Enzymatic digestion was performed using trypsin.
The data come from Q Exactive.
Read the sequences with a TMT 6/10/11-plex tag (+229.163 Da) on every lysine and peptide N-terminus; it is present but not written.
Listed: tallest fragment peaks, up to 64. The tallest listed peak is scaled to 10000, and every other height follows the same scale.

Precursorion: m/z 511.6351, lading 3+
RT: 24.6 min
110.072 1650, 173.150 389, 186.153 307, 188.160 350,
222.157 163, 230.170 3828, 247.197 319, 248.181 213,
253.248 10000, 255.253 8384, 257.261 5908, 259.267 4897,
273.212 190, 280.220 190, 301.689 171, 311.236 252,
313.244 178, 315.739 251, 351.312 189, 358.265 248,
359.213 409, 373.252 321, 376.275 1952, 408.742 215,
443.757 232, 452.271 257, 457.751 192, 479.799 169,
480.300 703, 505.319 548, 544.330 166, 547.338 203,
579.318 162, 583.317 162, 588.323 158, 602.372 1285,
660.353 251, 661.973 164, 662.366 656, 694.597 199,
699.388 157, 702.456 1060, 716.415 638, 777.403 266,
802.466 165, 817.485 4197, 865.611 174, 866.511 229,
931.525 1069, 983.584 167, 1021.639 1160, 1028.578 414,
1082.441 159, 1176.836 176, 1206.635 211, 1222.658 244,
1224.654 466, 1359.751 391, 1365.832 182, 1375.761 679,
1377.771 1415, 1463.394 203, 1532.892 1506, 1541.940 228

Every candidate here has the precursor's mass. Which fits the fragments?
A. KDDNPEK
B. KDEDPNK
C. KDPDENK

Choice A, KDDNPEK. Matches among the b and y ions: 10 for A, 3 for B and 3 for C.

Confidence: 99%
What each peak is:
230.170 → cleaved tag
301.689 → y3++
358.265 → y1-H2O
376.275 → y1
457.751 → b4-NH3++
505.319 → y2
579.318 → b6++
602.372 → y3
699.388 → y4-NH3
702.456 → b2
716.415 → y4
817.485 → b3
931.525 → b4
1028.578 → b5
1532.892 → prec